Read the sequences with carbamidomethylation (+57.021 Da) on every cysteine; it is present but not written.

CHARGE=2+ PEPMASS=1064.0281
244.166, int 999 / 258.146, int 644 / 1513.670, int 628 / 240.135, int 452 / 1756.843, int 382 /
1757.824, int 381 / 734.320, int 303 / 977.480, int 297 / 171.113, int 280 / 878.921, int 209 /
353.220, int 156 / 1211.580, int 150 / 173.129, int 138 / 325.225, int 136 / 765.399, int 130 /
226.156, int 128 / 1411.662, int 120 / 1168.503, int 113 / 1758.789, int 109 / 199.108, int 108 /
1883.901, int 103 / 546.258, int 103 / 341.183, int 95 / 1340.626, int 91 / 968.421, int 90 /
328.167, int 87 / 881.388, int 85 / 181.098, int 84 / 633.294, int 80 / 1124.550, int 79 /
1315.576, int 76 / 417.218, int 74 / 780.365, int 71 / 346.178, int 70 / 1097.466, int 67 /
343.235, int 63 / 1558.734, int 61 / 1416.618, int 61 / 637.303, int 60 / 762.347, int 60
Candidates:
* GLSIPTFAESFPDKFMDPK [firm, 99%]
Modifications: none | Monoisotopic mass: 2126.0394 Da | Measured neutral mass: 2126.042 Da | Residues the ladder does not order: G1-L2, P5-T6, P12-D13, F15-D17, P18-K19
Fragment matches: y2 (244.166), b3 (258.146), b3-H2O (240.135), y15 (1756.843), int. PDKFMD (734.320), y8 (977.480), b2 (171.113), y15++ (878.921), b4-H2O (353.220), y10 (1211.580), y6 (765.399), y2-H2O (226.156), y12 (1411.662), int. PT (199.108), b17 (1883.901), int. PTFAE (546.258), y3-H2O (341.183), y11 (1340.626), int. PTF-H2O (328.167), int. PT-H2O (181.098), int. PTFAES (633.294), y9 (1124.550), int. PTFA (417.218), int. PTF (346.178), y13 (1558.734), y5 (637.303)

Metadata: The sample originates from Bombyx mori. The proteins were cleaved with trypsin. These are HCD spectra acquired on Orbitrap Exploris 480.